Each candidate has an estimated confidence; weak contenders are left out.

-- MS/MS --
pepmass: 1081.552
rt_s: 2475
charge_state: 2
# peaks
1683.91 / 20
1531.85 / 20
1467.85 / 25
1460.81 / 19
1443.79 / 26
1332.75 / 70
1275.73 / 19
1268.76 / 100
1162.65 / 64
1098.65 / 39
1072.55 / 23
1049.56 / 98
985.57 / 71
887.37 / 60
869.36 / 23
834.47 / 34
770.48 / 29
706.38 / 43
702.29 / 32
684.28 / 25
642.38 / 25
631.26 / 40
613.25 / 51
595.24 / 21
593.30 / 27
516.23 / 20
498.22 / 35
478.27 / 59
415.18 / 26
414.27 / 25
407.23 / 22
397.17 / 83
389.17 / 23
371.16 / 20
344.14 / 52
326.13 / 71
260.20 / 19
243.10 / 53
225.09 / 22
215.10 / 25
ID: (ac)-AETATDAQGLLSQKLDAM(ox)LK (confidence 90%)
Monoisotopic mass: 2161.0936 Da
Source protein: GldL (gldL, A5FIS9)
Protein's organism: Flavobacterium johnsoniae
Observed mass: 2161.089 Da
Order not shown by the fragments: A1-E2, S12-Q13, L19-K20
Assigned peaks: 215.10 (a2), 225.09 (b2-H2O), 243.10 (b2), 260.20 (y2), 326.13 (b3-H2O), 344.14 (b3), 389.17 (int. TATD), 397.17 (b4-H2O), 407.23 (y3), 414.27 (y4-CH4SO), 415.18 (b4), 478.27 (y4), 498.22 (b5-H2O), 516.23 (b5), 593.30 (y5), 613.25 (b6-H2O), 631.26 (b6), 642.38 (y6-CH4SO), 684.28 (b7-H2O), 702.29 (b7), 706.38 (y6), 770.48 (y7-CH4SO), 834.47 (y7), 869.36 (b9-H2O), 887.37 (b9), 985.57 (y9-CH4SO), 1049.56 (y9), 1072.55 (parent-H2O^2), 1098.65 (y10-CH4SO), 1162.65 (y10), 1268.76 (y12-CH4SO), 1275.73 (y11), 1332.75 (y12), 1443.79 (y13-NH3), 1460.81 (y13), 1467.85 (y14-CH4SO), 1531.85 (y14)

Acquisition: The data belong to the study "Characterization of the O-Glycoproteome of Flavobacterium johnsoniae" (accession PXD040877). In terms of species, the sample is from Flavobacterium johnsoniae UW101. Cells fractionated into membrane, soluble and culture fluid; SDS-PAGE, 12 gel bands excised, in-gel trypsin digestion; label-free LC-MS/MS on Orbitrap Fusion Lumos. Proteins were subjected to digestion with trypsin. MS used: Orbitrap Fusion Lumos.